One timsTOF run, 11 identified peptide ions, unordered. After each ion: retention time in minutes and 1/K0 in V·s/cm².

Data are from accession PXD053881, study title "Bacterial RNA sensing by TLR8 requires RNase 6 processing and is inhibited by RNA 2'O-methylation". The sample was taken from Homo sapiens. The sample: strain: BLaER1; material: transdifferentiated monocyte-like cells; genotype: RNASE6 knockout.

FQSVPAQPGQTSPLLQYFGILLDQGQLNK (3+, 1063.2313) RT 95.2 min; 1/K0 = 1.066
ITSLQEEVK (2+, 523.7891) RT 23.0 min; 1/K0 = 0.867
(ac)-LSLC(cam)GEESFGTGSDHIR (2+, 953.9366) RT 57.3 min; 1/K0 = 1.134
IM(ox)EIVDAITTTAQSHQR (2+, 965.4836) RT 54.5 min; 1/K0 = 1.230
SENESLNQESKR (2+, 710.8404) RT 6.0 min; 1/K0 = 0.970
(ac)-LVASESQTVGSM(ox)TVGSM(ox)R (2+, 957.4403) RT 63.9 min; 1/K0 = 1.115
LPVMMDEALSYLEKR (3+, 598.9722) RT 86.3 min; 1/K0 = 0.865
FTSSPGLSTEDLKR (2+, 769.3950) RT 32.6 min; 1/K0 = 1.050
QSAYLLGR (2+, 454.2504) RT 27.5 min; 1/K0 = 0.800
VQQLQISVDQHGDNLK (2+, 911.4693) RT 39.7 min; 1/K0 = 1.145
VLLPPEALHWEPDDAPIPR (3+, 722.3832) RT 79.9 min; 1/K0 = 0.892